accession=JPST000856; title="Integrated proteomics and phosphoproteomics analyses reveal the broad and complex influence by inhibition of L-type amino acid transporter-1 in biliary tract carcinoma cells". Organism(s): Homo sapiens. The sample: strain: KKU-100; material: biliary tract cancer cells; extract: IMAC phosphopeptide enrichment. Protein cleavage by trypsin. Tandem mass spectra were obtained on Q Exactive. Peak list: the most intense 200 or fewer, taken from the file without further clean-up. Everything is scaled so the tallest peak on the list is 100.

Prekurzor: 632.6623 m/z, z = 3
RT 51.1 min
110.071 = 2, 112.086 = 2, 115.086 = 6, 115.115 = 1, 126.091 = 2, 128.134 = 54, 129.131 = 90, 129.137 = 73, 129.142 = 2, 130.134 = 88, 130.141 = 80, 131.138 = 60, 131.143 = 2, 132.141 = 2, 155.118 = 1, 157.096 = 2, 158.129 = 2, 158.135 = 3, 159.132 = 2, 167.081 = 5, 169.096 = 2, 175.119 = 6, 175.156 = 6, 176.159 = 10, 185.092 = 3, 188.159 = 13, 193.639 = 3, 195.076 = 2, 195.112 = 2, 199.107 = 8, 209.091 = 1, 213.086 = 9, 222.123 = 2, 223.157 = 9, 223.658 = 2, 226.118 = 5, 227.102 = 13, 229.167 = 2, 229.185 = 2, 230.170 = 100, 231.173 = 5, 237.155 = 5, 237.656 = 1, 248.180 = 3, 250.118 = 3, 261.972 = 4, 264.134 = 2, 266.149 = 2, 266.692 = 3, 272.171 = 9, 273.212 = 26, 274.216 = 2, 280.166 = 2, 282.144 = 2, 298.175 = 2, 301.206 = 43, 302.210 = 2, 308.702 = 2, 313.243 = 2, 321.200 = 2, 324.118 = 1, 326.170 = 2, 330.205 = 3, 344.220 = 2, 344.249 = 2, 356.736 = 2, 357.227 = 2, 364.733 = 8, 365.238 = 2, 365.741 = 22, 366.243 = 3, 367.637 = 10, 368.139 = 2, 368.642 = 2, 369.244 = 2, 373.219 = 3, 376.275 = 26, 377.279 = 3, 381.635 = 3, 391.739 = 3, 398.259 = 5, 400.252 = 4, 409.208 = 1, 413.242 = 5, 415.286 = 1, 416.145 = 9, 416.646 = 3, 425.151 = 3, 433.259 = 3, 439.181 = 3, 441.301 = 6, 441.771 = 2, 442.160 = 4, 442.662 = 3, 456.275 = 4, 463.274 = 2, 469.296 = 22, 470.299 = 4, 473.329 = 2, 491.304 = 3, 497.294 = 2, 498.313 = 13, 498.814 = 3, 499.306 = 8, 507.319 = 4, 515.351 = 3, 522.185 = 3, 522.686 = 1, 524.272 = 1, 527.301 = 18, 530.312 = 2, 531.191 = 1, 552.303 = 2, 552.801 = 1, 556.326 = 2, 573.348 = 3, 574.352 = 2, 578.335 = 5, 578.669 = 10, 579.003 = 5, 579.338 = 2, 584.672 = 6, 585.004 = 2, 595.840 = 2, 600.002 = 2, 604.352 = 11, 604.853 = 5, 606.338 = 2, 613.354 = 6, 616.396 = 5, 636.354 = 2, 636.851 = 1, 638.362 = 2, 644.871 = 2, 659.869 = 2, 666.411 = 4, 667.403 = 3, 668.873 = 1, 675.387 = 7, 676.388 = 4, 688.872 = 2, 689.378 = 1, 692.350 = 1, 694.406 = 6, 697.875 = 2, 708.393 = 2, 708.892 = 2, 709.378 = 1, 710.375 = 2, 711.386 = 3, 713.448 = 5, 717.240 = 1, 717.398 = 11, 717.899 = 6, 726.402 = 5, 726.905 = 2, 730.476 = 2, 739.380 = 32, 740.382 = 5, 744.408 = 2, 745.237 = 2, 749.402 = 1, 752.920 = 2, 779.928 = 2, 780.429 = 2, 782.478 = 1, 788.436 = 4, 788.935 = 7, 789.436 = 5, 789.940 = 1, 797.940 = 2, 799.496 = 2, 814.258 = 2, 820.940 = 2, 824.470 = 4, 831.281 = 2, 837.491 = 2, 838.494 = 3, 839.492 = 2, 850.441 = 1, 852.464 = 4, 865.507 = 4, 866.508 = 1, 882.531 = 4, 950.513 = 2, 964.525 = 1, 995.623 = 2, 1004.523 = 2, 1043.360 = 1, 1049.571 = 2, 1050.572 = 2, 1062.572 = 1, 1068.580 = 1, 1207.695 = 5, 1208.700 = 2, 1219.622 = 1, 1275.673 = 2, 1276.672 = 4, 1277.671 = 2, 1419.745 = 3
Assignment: [+229.1629]-APEPDLM[+15.9949]S[+79.9663]PTRK[+229.1629]
Estimated confidence: very strong
Close rivals: none
Mods: a TMT 6/10/11-plex tag on the N-terminus, oxidation on M7, phosphorylation on S8 and a TMT 6/10/11-plex tag on K12 | Chemical formula: C73[13C]8H137N18[15N]2O27PS | Calculated monoisotopic mass: 1894.9629 Da | Matched intensity: 61% | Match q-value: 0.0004 | From protein: Dedicator of cytokinesis protein 5 (DOCK5, Q9H7D0) | Protein's organism: Homo sapiens | Precursor neutral mass: 1894.965 Da | Stretches of unproven order: P4-D5, M7-S8, P9-T10
Labelled peaks:
y(1) 376.275
y(2)(2+) 266.692
y(4) 730.476
y(4)(2+) 365.741
b(1) 301.206
b(2) 398.259
b(3) 527.301
b(5) 739.380
b(6) 852.464
y(2)-NH3 515.351
y(3)-NH3 616.396
y(3)-NH3(2+) 308.702
y(4)-NH3 713.448
y(4)-H2O(2+) 356.736
y(4)-NH3(2+) 357.227
y(5)-H3PO4 799.496
y(5)-H3PO4(2+) 400.252
y(7)-H3PO4(2+) 530.312
y(9)-H3PO4(2+) 636.354
y(11)-H3PO4(2+) 749.402
b(4)-H2O 606.338
a(1) 273.212
a(3) 499.306
a(5) 711.386
a(6) 824.470
parent-H3PO4(3+) 600.002
internal PDL 326.170
internal PEPD 439.181
R-NH3 immonium 112.086
intact tag 230.170
reporter ion 128.134
reporter ion 129.131
reporter ion 129.137
reporter ion 129.142
reporter ion 130.134
reporter ion 130.141
reporter ion 131.138
reporter ion 131.143
reporter ion 13C 132.141
intact tag 13C 231.173
a(1) 13C 274.216
b(1) 13C 302.210
y(4)(2+) 13C 366.243
y(1) 13C 377.279
y(9)-H3PO4(2+) 13C 636.851
b(5) 13C 740.382